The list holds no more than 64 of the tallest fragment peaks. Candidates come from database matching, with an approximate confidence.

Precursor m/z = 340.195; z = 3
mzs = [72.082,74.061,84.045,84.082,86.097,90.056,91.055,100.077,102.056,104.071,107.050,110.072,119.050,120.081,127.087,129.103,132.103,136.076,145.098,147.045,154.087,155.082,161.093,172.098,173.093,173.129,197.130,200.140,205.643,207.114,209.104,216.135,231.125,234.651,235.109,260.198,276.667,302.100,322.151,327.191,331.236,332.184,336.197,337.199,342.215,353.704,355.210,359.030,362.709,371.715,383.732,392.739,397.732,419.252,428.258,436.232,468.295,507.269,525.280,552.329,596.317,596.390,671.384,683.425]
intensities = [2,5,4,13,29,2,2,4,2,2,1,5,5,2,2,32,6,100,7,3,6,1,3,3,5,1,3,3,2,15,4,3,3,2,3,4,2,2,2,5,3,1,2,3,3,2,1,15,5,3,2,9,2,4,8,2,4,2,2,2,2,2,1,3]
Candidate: YATSKHAKI (confidence 99%)
Modifications: none | Molecular formula: C46H75N13O13 | Matched intensity: 65% | Bonds covered: 8 of 8 | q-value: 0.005 | Protein: G2/mitotic-specific cyclin-B1 (CCNB1, P14635) | Location: 404-412 | Precursor neutral mass: 1017.563 Da
Matched peaks: 132.103 y1, 260.198 y2, 331.236 y3, 468.295 y4, 234.651 y4²⁺, 596.390 y5, 683.425 y6, 342.215 y6²⁺, 392.739 y7²⁺, 428.258 y8²⁺, 235.109 b2, 383.732 y7-H2O²⁺, 419.252 y8-H2O²⁺, 207.114 a2, 145.098 internal AT-CO, 155.082 internal AT-H2O, 173.093 internal AT, 200.140 internal AK, 209.104 internal HA, 216.135 internal SK, 337.199 internal KHA, 74.061 Imm-T, 84.082 Imm-K-NH3, 86.097 Imm-L/I, 110.072 Imm-H, 136.076 Imm-Y

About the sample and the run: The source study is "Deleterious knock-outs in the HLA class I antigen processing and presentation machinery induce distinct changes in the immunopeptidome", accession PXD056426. organism=Homo sapiens. Conditions of this sample: strain: HAP1; material: cultured cells; extract: HLA class I immunopeptides (W6/32 immunoprecipitation). Enzyme field: none; sample not digested. Spectra were recorded on Q Exactive HF using HCD fragmentation.